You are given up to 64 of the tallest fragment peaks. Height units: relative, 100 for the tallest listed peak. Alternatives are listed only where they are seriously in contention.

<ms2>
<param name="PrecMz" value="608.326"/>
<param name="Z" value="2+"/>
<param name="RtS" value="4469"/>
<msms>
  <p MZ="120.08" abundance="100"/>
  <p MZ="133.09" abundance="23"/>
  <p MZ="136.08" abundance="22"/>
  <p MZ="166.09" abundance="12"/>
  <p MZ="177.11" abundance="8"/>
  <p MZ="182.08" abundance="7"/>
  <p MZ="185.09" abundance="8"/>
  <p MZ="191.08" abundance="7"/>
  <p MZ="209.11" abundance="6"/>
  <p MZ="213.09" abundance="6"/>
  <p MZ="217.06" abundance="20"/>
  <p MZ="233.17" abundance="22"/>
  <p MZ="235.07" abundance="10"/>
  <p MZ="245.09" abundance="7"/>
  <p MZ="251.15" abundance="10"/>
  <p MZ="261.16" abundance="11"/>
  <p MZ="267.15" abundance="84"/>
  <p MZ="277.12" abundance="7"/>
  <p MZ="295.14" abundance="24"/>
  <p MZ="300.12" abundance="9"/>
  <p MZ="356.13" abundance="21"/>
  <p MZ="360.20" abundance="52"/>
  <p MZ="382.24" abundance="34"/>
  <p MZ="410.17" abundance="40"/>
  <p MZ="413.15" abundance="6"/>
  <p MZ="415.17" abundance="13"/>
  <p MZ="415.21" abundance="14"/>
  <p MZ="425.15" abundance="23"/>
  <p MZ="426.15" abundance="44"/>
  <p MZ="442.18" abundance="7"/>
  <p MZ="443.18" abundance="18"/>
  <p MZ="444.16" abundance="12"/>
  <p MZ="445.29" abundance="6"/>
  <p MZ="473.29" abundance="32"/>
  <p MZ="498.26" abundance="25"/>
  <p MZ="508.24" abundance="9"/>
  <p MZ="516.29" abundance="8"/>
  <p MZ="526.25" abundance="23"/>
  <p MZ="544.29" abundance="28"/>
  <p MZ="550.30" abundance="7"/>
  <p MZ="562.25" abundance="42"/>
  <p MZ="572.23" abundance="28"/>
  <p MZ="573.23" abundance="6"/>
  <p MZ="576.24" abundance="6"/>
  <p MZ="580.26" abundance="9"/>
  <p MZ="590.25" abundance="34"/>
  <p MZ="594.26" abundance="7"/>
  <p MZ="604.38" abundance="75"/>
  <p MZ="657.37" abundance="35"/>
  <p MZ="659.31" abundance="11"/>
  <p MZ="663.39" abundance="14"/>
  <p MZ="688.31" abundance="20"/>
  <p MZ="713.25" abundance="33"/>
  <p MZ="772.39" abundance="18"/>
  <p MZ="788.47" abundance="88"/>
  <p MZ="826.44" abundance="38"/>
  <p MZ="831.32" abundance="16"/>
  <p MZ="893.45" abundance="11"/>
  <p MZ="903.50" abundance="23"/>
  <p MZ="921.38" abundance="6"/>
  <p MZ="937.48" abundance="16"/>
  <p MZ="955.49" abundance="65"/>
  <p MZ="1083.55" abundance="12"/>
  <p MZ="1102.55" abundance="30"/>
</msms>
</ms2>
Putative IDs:
- IFEYIDRLF (secure)
Molecular formula: C60H86N12O15
Explained intensity: 16%
Cleavages seen: 7 of 8
Source protein: 5'-3' exoribonuclease 2 (XRN2, Q9H0D6)
Residues: 81-89
Precursor neutral mass: 1214.637 Da
Peak labels:
136.08  Y immonium
166.09  y1
233.17  a2
261.16  b2
550.30  y4
663.39  y5
826.44  y6
937.48  b7
955.49  y7
1102.55  y8

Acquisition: This sample is of Homo sapiens origin. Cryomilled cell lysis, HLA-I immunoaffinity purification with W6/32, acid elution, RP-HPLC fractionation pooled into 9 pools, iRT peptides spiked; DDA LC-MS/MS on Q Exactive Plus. Sample details: strain: C1R.B*35:01; material: B-lymphoblastoid cells; genotype: transfected with HLA-B*35:01; treatment: uninfected; extract: HLA class I peptides immunopurified with W6/32 antibody; fraction: pool 7. Protease treatment was omitted before the peptides were measured.